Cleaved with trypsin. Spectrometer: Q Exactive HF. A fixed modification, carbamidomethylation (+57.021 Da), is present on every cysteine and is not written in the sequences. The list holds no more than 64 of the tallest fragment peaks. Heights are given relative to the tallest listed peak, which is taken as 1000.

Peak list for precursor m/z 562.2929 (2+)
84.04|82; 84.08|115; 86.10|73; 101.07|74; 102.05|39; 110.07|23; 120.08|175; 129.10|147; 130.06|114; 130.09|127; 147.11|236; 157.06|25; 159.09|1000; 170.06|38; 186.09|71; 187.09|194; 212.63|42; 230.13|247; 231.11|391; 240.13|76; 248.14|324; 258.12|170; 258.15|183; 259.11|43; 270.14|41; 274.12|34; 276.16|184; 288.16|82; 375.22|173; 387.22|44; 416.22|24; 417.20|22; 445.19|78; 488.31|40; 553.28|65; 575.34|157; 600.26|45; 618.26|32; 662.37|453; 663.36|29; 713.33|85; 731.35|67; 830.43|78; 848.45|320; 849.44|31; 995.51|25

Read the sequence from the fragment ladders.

Precursor (2+) at m/z 562.2929: neutral mass 1122.571 Da.

y series, reading in from the C-terminus, initial value water plus a proton (19.018):
y1 147.11: +128.09 = K
y3 375.22: +228.11 = possibly D + L/I, or E + V, or M + P
y4 488.31: +113.09 = L/I
y5 575.34: +87.03 = S
y6 662.37: +87.03 = S
y7 848.45: +186.08 = W
y8 995.51: +147.06 = F
What remains between the final y ion and the whole peptide (MH+)? 128.07 = Q

Together the steps give QFWSSL[228.11]K, with each open stretch written as its mass. Any L could be I.

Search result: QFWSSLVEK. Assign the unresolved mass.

The gap of 228.11 is VE, calculated 228.111.
Its calculated mass is 1122.571 Da, and the precursor gives 1122.571.

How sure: 0.99
Peak labels: 84.04 is imm(E-H2O), 84.08 is imm(K-NH3), 86.10 is imm(L/I), 101.07 is a1, 102.05 is imm(E), 120.08 is imm(F), 129.10 is y1-H2O, 130.09 is y1-NH3, 147.11 is y1, 159.09 is imm(W), 248.14 is a2, 259.11 is b2-NH3, 270.14 is int SSL-H2O, 274.12 is int WS, 288.16 is int SSL, 375.22 is y3, 387.22 is int SSLV, 416.22 is y7-NH3++, 445.19 is b3-NH3, 488.31 is y4, 553.28 is precursor-H2O++, 575.34 is y5, 618.26 is b5-H2O, 662.37 is y6, 731.35 is b6-H2O, 830.43 is b7-H2O, 848.45 is y7, 995.51 is y8